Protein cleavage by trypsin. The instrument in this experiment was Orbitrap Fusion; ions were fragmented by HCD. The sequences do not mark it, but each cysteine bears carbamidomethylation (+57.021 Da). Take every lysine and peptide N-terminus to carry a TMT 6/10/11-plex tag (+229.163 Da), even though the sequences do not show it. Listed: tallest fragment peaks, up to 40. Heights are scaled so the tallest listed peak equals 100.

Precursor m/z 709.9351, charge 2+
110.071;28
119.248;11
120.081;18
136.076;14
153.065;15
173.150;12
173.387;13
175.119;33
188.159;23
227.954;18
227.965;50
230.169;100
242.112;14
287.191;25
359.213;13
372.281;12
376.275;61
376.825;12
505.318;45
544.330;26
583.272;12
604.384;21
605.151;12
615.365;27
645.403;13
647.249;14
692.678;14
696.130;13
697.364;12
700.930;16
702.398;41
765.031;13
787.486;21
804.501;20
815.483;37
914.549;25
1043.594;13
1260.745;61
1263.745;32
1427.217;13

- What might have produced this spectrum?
  GLGSASLVEK 99%

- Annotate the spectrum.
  [(230.17, "tag ion"), (287.19, "b1+"), (372.28, "a2+"), (376.28, "y1+"), (505.32, "y2+"), (544.33, "b4+"), (604.38, "y3+"), (615.37, "b5+"), (700.93, "parent-H2O++"), (702.40, "b6+"), (787.49, "a7+"), (804.50, "y5+"), (815.48, "b7+"), (914.55, "b8+"), (1043.59, "b9+")]

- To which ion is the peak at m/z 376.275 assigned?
  Assignment for m/z 376.275: y1+, i.e. the last residue (K), charge 1+.